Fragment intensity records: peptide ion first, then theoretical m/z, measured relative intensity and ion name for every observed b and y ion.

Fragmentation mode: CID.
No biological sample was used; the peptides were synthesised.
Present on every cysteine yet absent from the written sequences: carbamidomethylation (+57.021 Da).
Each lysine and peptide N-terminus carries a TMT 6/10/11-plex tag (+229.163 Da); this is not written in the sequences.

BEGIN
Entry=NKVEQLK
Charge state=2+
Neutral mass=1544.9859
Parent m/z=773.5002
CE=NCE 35
# m/z (Th)	Rel. Int.	label
344.213	12	b1
376.276	89	y1
465.295	12	b4++
489.360	46	y2
529.324	41	b5++
585.866	17	b6++
601.897	35	y6++
617.418	81	y3
701.471	64	b2
746.461	69	y4
800.539	42	b3
845.529	47	y5
929.582	100	b4
1057.641	70	b5
1170.725	63	b6
1202.787	15	y6
END

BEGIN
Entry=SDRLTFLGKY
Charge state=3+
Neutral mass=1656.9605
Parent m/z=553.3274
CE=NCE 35
# m/z (Th)	Rel. Int.	label
182.081	6	y1
294.669	24	b3++
317.202	2	b1
351.211	2	b4++
355.226	2	y4++
401.735	9	b5++
428.760	4	y5++
432.229	32	b2
475.269	13	b6++
479.284	6	y6++
531.811	44	b7++
535.826	9	y7++
539.339	100	y2
560.322	5	b8++
588.330	2	b3
596.361	80	y3
613.877	56	y8++
671.390	11	y9++
709.445	33	y4
738.951	8	b9++
802.462	1	b5
856.513	12	y5
949.530	8	b6
957.561	7	y6
1062.615	5	b7
1070.645	7	y7
END

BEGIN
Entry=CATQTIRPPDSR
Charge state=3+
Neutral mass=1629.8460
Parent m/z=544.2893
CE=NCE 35
# m/z (Th)	Rel. Int.	label
262.151	20	y2
530.792	3	b7++
571.283	1	y5
685.358	100	b10++
728.874	1	b11++
END

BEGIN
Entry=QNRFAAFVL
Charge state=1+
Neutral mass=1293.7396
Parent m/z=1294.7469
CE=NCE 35
# m/z (Th)	Rel. Int.	label
472.272	9	b2
628.373	28	b3
775.441	8	b4
823.482	13	y7
846.478	9	b5
917.515	12	b6
937.525	19	y8
1064.584	44	b7
1163.652	100	b8
END

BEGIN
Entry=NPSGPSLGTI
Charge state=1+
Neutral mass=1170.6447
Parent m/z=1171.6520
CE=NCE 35
# m/z (Th)	Rel. Int.	label
344.213	9	b1
441.266	3	b2
528.298	15	b3
585.319	18	b4
587.340	5	y6
644.361	7	y7
682.372	2	b5
731.393	1	y8
769.404	23	b6
828.446	100	y9
882.488	53	b7
939.510	25	b8
1040.557	40	b9
END